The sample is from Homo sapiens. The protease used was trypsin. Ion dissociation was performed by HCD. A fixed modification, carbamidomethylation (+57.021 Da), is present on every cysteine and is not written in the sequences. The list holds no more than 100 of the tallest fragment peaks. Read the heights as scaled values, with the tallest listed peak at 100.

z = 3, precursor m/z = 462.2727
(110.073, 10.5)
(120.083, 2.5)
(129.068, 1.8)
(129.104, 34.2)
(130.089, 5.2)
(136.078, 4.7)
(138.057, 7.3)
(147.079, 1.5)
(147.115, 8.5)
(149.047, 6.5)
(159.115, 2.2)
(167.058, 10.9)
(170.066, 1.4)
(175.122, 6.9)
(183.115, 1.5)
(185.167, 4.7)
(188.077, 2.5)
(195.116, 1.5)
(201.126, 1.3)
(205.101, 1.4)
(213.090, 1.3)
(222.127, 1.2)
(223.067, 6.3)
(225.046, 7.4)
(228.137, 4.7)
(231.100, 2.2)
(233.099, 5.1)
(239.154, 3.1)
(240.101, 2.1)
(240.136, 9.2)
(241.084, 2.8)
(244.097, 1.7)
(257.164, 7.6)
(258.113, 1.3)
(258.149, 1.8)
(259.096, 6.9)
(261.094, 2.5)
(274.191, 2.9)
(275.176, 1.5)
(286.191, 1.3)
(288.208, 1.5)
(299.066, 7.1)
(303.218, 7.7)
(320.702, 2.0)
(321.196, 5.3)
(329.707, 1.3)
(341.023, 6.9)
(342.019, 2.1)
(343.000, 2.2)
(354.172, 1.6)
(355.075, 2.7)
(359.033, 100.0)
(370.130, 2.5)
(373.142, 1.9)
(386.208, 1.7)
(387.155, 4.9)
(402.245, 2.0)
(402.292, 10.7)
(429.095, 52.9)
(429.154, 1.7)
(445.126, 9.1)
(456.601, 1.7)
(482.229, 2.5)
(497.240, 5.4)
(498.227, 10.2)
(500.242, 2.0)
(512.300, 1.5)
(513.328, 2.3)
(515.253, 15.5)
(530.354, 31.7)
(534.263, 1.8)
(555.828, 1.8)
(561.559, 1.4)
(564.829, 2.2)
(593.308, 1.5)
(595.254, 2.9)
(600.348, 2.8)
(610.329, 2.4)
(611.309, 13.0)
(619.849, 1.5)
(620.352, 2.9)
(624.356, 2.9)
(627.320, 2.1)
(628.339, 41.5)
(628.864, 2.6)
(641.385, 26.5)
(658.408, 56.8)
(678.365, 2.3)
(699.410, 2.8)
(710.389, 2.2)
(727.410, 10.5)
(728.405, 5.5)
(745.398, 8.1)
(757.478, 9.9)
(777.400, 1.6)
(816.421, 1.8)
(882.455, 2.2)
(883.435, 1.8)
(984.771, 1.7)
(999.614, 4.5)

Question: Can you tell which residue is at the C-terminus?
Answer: Lysine (K)

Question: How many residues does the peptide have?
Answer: It contains 11 residues.

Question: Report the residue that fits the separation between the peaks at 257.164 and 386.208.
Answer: A gap of 129.044 fits glutamate (E), residue mass 129.043.

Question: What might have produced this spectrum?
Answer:
- KQEELVQQVRK [confident, 99%]

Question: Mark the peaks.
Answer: 129.104 -> y1-H2O | 130.089 -> y1-NH3 | 147.115 -> y1 | 239.154 -> b2-H2O | 240.136 -> b2-NH3 | 257.164 -> b2 | 286.191 -> y2-NH3 | 303.218 -> y2 | 321.196 -> y5-NH3++ | 329.707 -> y5++ | 386.208 -> b3 | 387.155 -> int. QEE | 402.292 -> y3 | 456.601 -> p-NH3+++ | 497.240 -> b4-H2O | 498.227 -> b4-NH3 | 500.242 -> int. QEEL | 512.300 -> int. QQVR | 515.253 -> b4 | 555.828 -> y9-H2O++ | 564.829 -> y9++ | 600.348 -> a5 | 610.329 -> b5-H2O | 611.309 -> b5-NH3 | 619.849 -> b10++ | 620.352 -> y10-NH3++ | 628.339 -> b5 | 628.864 -> y10++ | 641.385 -> y5-NH3 | 658.408 -> y5 | 699.410 -> a6 | 727.410 -> b6 | 757.478 -> y6 | 999.614 -> y8

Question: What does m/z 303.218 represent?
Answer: m/z 303.218 is assigned as y2, that is, the last 2 residues (RK), charge 1+.

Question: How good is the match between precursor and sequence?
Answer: The mass error is +9.3 ppm, as the calculated m/z is 462.2684.

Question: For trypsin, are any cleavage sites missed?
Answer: It contains 2, located after K1 and R10.